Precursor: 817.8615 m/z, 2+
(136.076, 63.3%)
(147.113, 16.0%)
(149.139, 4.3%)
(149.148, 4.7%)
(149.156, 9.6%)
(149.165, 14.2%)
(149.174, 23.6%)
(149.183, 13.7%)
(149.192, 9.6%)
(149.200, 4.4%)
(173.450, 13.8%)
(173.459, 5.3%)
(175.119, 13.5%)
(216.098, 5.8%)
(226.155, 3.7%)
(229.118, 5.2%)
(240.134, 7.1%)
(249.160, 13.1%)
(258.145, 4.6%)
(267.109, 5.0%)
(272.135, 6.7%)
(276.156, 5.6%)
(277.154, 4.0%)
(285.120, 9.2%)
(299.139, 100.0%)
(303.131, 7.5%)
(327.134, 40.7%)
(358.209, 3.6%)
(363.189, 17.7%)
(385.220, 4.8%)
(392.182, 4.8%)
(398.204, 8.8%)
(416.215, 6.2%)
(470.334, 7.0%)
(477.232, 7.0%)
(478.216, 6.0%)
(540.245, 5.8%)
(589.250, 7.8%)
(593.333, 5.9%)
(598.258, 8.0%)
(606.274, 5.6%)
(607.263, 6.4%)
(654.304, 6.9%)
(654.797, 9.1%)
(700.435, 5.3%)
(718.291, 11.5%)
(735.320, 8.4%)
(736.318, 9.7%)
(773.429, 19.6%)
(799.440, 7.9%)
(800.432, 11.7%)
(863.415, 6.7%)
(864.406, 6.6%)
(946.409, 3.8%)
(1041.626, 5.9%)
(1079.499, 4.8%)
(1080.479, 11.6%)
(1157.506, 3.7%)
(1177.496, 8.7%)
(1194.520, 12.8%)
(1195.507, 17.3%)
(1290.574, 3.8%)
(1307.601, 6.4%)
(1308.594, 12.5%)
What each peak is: 136.076 (Imm-Y) | 147.113 (y1) | 229.118 (int. ID) | 249.160 (int. YI-CO) | 258.145 (y2-H2O) | 276.156 (y2) | 277.154 (int. YI) | 299.139 (a2) | 327.134 (b2) | 363.189 (y3) | 392.182 (int. YID) | 478.216 (y4) | 589.250 (y5-H2O) | 598.258 (y10++) | 607.263 (y5) | 654.797 (y11++) | 718.291 (y6-H2O) | 736.318 (y12++) | 864.406 (y7) | 1080.479 (y9) | 1157.506 (b9) | 1177.496 (y10-H2O) | 1195.507 (y10) | 1290.574 (y11-H2O) | 1308.594 (y11)
Peptide matches: {"YYIDSEKEEN[Deamidated]SEK": "about even", "YYIDSEKEENSEK at M+1": "less likely"}
Deamidation and a 13C precursor both add about 1 Da.
Protein match: site-specific DNA-methyltransferase (adenine-specific) (HMPREF0397_1331, D5RDP6) | Protein's organism: Fusobacterium nucleatum

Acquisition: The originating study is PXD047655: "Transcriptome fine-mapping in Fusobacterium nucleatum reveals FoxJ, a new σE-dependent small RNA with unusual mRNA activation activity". The sample originates from Fusobacterium nucleatum subsp. nucleatum ATCC 23726. Sample details: strain: ATCC 23726; material: cells; genome: NZ_CP028109.1. Protease used: trypsin. Data were collected with HCD fragmentation on Orbitrap Fusion.